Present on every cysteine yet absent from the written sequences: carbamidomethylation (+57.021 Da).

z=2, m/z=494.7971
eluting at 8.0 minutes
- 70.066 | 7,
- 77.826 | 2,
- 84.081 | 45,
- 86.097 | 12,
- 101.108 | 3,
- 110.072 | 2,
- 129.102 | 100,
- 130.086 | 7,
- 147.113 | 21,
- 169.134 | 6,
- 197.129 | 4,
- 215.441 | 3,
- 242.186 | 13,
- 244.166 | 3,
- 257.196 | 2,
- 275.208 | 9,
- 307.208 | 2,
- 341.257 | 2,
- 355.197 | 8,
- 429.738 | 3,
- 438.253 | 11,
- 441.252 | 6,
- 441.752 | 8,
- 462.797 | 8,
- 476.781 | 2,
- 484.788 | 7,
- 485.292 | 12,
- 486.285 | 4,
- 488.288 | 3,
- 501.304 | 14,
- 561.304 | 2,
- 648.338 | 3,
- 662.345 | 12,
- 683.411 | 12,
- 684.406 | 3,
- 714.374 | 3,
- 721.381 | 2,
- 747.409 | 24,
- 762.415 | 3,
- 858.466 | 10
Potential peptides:
- LKVM[Oxidation]PEKK - 99%
Mass error: +1.0 ppm; Matched intensity: 80%; Cleavages seen: 6 of 7; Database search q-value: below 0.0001; Protein match: Acetyl-CoA hydrolase (A0A7M7QU47); Residues the ladder does not order: P5-E6
Peak labels:
- 70.066 | 7 [immonium P],
- 77.826 | 2 [n/a],
- 84.081 | 45 [immonium K-NH3],
- 86.097 | 12 [immonium L/I],
- 101.108 | 3 [immonium K],
- 110.072 | 2 [n/a],
- 129.102 | 100 [y1-H2O],
- 130.086 | 7 [y1-NH3],
- 147.113 | 21 [y1],
- 169.134 | 6 [n/a],
- 197.129 | 4 [n/a],
- 215.441 | 3 [n/a],
- 242.186 | 13 [b2],
- 244.166 | 3 [n/a],
- 257.196 | 2 [y2-H2O],
- 275.208 | 9 [y2],
- 307.208 | 2 [n/a],
- 341.257 | 2 [b3],
- 355.197 | 8 [internal PEK],
- 429.738 | 3 [y7-NH3 2+],
- 438.253 | 11 [y7 2+],
- 441.252 | 6 [n/a],
- 441.752 | 8 [n/a],
- 462.797 | 8 [p-CH4SO 2+],
- 476.781 | 2 [n/a],
- 484.788 | 7 [n/a],
- 485.292 | 12 [n/a],
- 486.285 | 4 [p-NH3 2+],
- 488.288 | 3 [b4],
- 501.304 | 14 [y4],
- 561.304 | 2 [n/a],
- 648.338 | 3 [y5],
- 662.345 | 12 [n/a],
- 683.411 | 12 [y6-CH4SO],
- 684.406 | 3 [n/a],
- 714.374 | 3 [b6],
- 721.381 | 2 [n/a],
- 747.409 | 24 [y6],
- 762.415 | 3 [n/a],
- 858.466 | 10 [y7-NH3]

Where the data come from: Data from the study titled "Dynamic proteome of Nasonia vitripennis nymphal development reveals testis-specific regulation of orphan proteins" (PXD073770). Species of origin: Nasonia vitripennis. Digestion of the proteins employed trypsin. Analysis was carried out on Q Exactive HF.